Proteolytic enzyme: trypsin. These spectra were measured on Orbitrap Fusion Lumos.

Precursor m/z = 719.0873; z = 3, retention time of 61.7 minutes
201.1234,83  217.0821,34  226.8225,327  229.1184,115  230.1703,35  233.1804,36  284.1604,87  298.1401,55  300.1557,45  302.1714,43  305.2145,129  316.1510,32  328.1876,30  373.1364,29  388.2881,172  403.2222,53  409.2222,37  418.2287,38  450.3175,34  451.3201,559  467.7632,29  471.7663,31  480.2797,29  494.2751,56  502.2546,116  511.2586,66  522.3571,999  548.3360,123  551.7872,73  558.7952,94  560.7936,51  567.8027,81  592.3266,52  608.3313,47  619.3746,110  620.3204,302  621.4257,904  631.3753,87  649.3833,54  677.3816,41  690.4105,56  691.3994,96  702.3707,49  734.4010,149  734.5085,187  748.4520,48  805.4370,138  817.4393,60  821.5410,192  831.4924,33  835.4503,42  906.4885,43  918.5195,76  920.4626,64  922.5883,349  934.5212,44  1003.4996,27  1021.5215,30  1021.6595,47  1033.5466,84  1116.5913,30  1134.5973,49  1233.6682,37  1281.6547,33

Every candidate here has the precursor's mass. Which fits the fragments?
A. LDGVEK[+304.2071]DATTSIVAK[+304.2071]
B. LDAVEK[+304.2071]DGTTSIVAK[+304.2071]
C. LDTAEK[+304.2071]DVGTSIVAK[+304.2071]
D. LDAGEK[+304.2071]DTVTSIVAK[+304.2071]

LDAGEK[+304.2071]DTVTSIVAK[+304.2071], option D. Compare the matched b and y ions: 9 for A, 10 for B, 9 for C and 15 for D.

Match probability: 99%
Fragment assignments:
y2	522.3571
y3	621.4257
y1	451.3201
y6	922.5883
y5	821.5410
y4	734.5085
internal GEK[+304.2071]D	734.4010
tag ion	305.2145
internal K[+304.2071]D	548.3360
b2	229.1184
y9(2+)	619.3746
b8-H2O(2+)	558.7952
internal TVT-H2O	284.1604
internal K[+304.2071]DT-H2O	631.3753
b7	1033.5466
a2	201.1234
b8(2+)	567.8027
b6	918.5195
internal AGEK[+304.2071]	690.4105
internal DTV-H2O	298.1401
internal K[+304.2071]DT	649.3833
b11-H2O(2+)	702.3707
b8	1134.5973
internal K[+304.2071]DTV	748.4520
b9-H2O(2+)	608.3313
y7	1021.6595
b3	300.1557
internal TVT	302.1714
internal EK[+304.2071]D	677.3816
b9	1233.6682
internal DT	217.0821
internal DTV	316.1510
b8-H2O	1116.5913
internal DAGE	373.1364